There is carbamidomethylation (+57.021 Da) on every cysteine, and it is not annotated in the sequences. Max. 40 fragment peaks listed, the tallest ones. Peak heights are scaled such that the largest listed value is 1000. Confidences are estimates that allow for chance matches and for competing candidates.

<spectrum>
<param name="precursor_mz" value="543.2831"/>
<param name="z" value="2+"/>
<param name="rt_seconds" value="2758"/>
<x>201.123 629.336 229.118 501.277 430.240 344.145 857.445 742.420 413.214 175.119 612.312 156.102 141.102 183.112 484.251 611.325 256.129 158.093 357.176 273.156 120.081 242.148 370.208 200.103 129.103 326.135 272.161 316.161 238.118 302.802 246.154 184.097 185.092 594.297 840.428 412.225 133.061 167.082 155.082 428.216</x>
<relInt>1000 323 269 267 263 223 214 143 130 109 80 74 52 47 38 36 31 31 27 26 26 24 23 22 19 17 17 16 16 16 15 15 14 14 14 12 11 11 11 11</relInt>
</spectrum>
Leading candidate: DIDIQAPSAR
Confidence in the match: 0.99
Modifications: none
Source protein: Elongation factor P-like protein (PMI0835, B4ETA2)
Organism: Proteus mirabilis
Fragment ions: 158.093 y(1)-NH3 | 167.082 PS-H2O internal | 175.119 y(1) | 185.092 PS internal | 200.103 QA internal | 201.123 a(2) | 229.118 b(2) | 238.118 APS-H2O internal | 242.148 IQ internal | 246.154 y(2) | 256.129 APS internal | 316.161 y(3)-NH3 | 326.135 b(3)-H2O | 344.145 b(3) | 357.176 DIQ internal | 412.225 y(4)-H2O | 413.214 y(4)-NH3 | 428.216 DIQA internal | 430.240 y(4) | 484.251 y(5)-NH3 | 501.277 y(5) | 611.325 y(6)-H2O | 612.312 y(6)-NH3 | 629.336 y(6) | 742.420 y(7) | 840.428 y(8)-NH3 | 857.445 y(8)

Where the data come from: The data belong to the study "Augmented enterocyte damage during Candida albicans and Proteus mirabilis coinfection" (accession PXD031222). The study covers Candida albicans and Proteus mirabilis HI4320. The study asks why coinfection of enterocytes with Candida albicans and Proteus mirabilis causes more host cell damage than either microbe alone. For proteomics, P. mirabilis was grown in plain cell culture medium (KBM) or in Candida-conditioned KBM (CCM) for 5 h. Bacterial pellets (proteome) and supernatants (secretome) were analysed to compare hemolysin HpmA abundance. Experimental condition: strain: HI4320; medium: KBM cell culture medium; treatment: none (unconditioned medium); time: 5 h. The enzyme used for digestion was trypsin. Mass spectrometer: Q Exactive HF.